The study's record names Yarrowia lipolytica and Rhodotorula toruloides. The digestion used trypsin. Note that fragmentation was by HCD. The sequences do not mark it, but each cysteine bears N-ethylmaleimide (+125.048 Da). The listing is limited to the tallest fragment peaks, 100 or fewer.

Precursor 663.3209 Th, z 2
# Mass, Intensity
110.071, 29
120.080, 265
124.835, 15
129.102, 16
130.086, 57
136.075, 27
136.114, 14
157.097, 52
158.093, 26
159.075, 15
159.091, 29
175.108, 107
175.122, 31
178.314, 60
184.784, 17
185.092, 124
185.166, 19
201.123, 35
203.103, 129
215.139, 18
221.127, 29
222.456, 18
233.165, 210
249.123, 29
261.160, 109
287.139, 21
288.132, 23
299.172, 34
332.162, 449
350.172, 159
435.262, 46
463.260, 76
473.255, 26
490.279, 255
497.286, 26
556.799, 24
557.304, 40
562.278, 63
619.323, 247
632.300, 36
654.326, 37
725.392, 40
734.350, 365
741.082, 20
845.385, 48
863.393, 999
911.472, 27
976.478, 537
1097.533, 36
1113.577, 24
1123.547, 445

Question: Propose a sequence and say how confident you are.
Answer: {"TTFIEDEPAFR": "99%"}

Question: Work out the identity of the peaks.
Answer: 120.080: immonium F; 158.093: y1-17; 175.108: a2; 175.122: y1; 185.092: b2-18; 203.103: b2; 221.127: int(TF-28); 233.165: int(FI-28); 249.123: int(TF); 261.160: int(FI); 332.162: b3-18; 350.172: b3; 435.262: a4; 463.260: b4; 473.255: y4-17; 490.279: y4; 562.278: y9^2; 619.323: y5; 654.326: parent-18^2; 734.350: y6; 845.385: y7-18; 863.393: y7; 976.478: y8; 1123.547: y9

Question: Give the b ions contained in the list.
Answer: b2, b3 and b4.